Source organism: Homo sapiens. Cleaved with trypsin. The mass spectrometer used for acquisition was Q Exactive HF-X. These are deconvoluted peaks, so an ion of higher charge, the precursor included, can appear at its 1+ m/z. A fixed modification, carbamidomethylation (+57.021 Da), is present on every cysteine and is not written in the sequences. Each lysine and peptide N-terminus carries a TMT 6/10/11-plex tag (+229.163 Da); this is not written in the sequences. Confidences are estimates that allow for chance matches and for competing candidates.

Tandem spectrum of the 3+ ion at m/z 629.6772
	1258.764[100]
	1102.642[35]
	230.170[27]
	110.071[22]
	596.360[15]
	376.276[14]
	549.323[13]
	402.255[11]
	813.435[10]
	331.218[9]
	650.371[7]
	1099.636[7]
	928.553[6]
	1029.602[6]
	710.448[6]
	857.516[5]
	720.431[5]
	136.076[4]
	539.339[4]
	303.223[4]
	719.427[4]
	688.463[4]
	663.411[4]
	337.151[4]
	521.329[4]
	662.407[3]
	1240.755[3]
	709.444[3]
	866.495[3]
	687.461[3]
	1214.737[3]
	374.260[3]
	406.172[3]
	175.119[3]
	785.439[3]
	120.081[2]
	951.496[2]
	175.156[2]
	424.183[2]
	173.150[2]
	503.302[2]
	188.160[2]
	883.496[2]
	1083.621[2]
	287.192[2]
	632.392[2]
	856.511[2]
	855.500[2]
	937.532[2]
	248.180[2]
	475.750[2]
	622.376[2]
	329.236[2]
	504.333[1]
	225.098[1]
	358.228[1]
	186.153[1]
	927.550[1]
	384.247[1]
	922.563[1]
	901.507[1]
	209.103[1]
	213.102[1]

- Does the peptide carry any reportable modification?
  No reportable modification.

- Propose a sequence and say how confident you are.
  VSSFYHAFSGAQK
Confidence: 0.99
Close rivals: none close

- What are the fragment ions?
  immonium H	110.07
immonium F	120.08
immonium Y	136.08
intact tag	230.17
b(1)	329.24
y(1)	376.28
b(6)++	475.75
b(3)	503.30
y(2)	504.33
a(4)	622.38
y(4)	632.39
b(4)	650.37
y(5)	719.43
a(5)	785.44
b(5)	813.44
y(6)	866.50
y(7)	937.53

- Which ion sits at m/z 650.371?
  The peak at m/z 650.371 is assigned to b(4), which represents the first 4 residues (VSSF), charge 1+.